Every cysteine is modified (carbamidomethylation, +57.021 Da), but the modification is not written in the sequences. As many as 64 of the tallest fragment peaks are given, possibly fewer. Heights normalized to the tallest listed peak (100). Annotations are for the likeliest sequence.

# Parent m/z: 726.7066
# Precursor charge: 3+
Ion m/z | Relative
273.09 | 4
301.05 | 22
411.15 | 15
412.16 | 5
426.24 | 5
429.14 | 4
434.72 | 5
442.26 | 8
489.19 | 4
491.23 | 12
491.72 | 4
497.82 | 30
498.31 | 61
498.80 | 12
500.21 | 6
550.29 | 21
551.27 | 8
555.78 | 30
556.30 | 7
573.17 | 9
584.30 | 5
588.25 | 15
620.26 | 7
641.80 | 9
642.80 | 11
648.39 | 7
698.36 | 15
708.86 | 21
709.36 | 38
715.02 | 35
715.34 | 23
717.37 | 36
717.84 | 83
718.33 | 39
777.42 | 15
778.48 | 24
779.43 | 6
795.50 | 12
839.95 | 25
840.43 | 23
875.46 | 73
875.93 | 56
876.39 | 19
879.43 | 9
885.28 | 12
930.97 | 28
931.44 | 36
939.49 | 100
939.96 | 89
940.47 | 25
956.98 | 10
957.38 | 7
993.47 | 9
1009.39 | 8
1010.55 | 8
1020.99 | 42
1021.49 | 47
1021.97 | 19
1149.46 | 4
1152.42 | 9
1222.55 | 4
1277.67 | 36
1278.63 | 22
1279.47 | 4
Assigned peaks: y7^2 (434.72), y8^2 (491.23), y9^2 (555.78), y10^2 (620.26), y12^2 (698.36), y15^2 (839.95), y16^2 (875.46), y16^3 (584.30), y17^2 (939.96), y18^2 (1021.49), b2 (301.05), b3 (429.14), b4 (500.21), b8 (840.43), y10-17 (1222.55), b3-18 (411.15), b18-18^2 (993.47), a2 (273.09)
Hits:
* HYQAGILGVEEIPREHSSR (prob. 0.99)
Mods: none | Molecular formula: C94H148N30O30 | Precursor mass error: +0.1 ppm | Intensity explained: 28% | Protein match: UTP--glucose-1-phosphate uridylyltransferase (BAE27_07965, A0A1E7YMH2) | Taxon: Acidithiobacillus caldus

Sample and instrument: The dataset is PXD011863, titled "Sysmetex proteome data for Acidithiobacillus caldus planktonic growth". The sample was prepared from Acidithiobacillus caldus. Experimental condition: material: planktonic cells. The protease here was trypsin. Run on LTQ Orbitrap Elite. Fragment masses are of low resolution, good to about 0.5 m/z.